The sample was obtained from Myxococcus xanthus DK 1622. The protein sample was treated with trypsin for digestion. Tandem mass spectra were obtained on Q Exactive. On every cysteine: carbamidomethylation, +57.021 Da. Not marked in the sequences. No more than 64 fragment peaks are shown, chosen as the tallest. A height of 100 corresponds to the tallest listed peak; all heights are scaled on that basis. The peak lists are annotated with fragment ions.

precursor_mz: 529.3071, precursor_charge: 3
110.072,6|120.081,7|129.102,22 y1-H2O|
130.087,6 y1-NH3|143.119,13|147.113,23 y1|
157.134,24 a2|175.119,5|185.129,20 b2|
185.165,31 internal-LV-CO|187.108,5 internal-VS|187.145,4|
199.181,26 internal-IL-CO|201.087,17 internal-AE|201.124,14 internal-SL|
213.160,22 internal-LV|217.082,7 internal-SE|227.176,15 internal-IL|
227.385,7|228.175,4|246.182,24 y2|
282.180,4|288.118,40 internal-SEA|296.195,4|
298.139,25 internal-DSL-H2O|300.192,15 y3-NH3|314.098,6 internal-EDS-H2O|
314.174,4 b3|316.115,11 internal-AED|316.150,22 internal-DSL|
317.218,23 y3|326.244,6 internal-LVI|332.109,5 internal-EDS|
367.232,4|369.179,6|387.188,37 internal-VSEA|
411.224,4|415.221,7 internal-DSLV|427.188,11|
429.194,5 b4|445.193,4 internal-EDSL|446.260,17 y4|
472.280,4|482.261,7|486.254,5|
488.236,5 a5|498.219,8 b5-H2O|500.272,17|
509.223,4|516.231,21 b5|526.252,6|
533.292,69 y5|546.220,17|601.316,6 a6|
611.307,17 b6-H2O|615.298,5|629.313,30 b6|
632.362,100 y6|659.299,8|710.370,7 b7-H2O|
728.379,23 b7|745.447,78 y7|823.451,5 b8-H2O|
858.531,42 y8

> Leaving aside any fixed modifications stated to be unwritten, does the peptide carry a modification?
No, there is none to report.

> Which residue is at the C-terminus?
Lysine [K].

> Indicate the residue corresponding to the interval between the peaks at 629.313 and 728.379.
The two peaks differ by 99.066; this matches valine (V), residue mass 99.068.

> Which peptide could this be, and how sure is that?
LAEDSLVILVSEAVK, 0.99

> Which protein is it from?
Immunity MXAN-0049 protein domain-containing protein (MXAN_2099, Q1DAJ6), residues 118 to 132.

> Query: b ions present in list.
b2, b3, b4, b5, b6 and b7.

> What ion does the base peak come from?
m/z 632.362, ion y6, the last 6 residues (VSEAVK), charge 1+.